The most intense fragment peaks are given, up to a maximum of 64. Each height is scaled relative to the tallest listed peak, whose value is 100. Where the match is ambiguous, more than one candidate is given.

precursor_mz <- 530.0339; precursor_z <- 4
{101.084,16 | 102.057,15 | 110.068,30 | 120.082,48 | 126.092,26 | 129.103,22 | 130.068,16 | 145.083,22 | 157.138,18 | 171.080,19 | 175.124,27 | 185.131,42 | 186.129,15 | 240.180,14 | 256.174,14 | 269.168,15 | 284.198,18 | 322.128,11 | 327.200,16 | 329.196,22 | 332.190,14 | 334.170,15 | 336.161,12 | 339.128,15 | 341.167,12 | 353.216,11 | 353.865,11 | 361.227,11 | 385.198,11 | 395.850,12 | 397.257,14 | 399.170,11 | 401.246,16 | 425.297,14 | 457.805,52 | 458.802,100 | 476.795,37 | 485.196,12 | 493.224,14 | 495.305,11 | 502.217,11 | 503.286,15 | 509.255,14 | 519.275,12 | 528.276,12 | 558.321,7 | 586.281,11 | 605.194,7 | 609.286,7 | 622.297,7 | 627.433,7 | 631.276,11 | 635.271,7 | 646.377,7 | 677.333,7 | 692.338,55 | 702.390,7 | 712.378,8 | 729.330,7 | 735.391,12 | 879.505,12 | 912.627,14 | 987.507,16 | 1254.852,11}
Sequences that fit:
1) AIALVIATGFPNEQPEHPGR [0.60]
2) other [0.40]
Measured neutral mass: 2116.106 Da
Fragment annotation: y_3 = 329.20; y_6 = 692.34; b_2 = 185.13; immonium F = 120.08

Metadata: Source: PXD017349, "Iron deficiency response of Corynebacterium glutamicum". Taxon: Corynebacterium glutamicum ATCC 13032. The sample: strain: ATCC 13032; genotype: wild type; material: cells; medium: glucose minimal medium; time: late exponential phase; treatment: regular iron; dose: 36 µM iron. Proteins were cut into peptides with trypsin. The measurements were made on TripleTOF 6600.